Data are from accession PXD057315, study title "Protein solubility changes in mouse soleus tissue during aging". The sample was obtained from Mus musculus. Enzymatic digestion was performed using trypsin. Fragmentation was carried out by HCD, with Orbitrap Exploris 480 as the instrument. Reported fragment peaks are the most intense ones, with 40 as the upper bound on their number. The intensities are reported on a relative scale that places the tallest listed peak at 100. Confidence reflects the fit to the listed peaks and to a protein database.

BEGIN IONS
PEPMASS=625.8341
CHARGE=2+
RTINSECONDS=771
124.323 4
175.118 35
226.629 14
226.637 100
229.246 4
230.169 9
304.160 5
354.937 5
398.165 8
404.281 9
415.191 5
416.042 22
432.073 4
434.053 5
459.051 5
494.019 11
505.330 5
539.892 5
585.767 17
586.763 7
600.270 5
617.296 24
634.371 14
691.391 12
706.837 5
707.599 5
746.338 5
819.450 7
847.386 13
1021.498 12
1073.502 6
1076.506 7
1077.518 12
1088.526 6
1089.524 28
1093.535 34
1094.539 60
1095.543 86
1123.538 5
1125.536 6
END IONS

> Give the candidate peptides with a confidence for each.
#1 [TMTpro]-VTEGQQER (99%)

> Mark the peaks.
175.118 → y1
304.160 → y2
404.281 → b1
415.191 → y3-17
505.330 → b2
600.270 → y5-17
617.296 → y5
634.371 → b3
691.391 → b4
746.338 → y6
819.450 → b5
847.386 → y7

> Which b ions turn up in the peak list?
b1, b2, b3, b4 and b5.

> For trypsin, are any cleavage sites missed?
No site was missed.